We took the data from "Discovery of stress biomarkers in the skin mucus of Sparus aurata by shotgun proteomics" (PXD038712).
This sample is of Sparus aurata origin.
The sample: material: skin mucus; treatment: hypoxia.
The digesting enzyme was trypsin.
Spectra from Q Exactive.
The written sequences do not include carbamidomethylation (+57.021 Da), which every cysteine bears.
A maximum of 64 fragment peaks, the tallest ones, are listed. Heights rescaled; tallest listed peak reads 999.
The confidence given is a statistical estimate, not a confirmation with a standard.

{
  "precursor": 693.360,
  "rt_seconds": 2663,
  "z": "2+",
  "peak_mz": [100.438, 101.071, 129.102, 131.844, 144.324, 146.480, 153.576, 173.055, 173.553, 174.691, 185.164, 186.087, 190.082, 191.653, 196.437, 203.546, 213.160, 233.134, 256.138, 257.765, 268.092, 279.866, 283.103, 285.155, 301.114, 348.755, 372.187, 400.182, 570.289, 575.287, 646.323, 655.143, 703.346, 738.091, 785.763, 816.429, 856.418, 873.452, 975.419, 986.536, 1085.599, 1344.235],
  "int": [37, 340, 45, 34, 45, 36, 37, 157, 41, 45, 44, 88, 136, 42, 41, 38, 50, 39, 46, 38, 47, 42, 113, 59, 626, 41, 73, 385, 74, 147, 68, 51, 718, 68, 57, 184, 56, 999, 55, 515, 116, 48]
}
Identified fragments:
- 873.45: y(9)
- 703.35: y(7)
- 301.11: b(3)
- 986.54: y(10)
- 400.18: b(4)
- 101.07: Q immonium
- 816.43: y(8)
- 173.06: b(2)
- 575.29: y(5)
- 1085.60: y(11)
- 283.10: b(3)-H2O
- 186.09: internal-GQ
- 570.29: b(6)
- 372.19: a(4)
- 646.32: y(6)
- 285.16: internal-GQV
- 856.42: y(9)-NH3
- 213.16: internal-VI
- 185.16: internal-VI-CO
Best candidate: DGQVIGIGAGQQSR - 0.99
Formula: C56H96N20O21
Calculated mass: 1384.7059 Da
Matched intensity: 81%
Backbone bonds with an ion: 8 of 13
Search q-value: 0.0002
From protein: Bifunctional purine biosynthesis protein ATIC (ATIC, A0A671X2J0)
Protein positions: 446-459
Order not fixed by the main ion series: D1-G2, G10-R14